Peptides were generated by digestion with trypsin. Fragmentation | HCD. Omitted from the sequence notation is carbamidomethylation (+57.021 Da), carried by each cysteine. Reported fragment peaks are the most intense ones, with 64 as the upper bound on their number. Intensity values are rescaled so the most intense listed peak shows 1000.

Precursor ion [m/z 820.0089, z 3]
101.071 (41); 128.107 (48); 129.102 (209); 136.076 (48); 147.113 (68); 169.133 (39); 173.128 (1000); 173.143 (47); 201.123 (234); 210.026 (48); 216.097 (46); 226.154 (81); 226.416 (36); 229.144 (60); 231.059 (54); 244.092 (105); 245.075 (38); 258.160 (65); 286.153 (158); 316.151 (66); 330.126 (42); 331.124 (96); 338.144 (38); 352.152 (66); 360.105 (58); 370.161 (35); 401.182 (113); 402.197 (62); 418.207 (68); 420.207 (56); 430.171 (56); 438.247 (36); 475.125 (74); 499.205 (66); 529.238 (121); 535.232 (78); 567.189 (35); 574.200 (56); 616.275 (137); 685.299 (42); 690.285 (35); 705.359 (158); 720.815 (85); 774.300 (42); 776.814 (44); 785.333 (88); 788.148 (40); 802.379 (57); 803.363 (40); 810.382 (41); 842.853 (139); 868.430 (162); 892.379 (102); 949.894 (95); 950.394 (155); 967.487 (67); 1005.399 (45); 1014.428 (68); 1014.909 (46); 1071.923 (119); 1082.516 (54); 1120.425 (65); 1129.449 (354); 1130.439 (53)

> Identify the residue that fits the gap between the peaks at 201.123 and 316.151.
The match is aspartate (D): gap 115.028, residue mass 115.027.

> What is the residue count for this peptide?
Length: 22 residues.

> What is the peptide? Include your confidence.
SIDDEDVDENEDDVYGNSSGRK
Reliability: very strong

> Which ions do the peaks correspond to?
173.13: a2 | 1129.45: y20 2+ | 201.12: b2 | 129.10: y1-H2O | 868.43: y8 | 705.36: y7 | 950.39: y17 2+ 13C | 842.85: y15 2+ | 1071.92: y19 2+ | 244.09: int. EN | 892.38: y16 2+ | 949.89: y17 2+ | 785.33: y14 2+ | 720.82: y13 2+ | 475.13: int. DDED | 147.11: y1 | 1014.43: y18 2+ | 967.49: y9 | 316.15: b3 | 1120.43: y20-H2O 2+ | 231.06: int. DD | 1082.52: y10 | 136.08: Y immonium | 216.10: int. EN-CO | 1005.40: y18-H2O 2+ | 776.81: y14-NH3 2+ | 330.13: int. DVD | 774.30: b7 | 245.08: int. DE

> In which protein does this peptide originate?
Putative protein SNX29P2 (SNX29P2, Q8IUI4), residues 191 to 212 (not unique: other genes encoding it, 1).

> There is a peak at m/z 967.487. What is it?
Peak at m/z 967.487, assigned y9: the last 9 residues (VYGNSSGRK), charge 1+.

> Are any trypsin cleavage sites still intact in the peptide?
Missed after R21; count 1.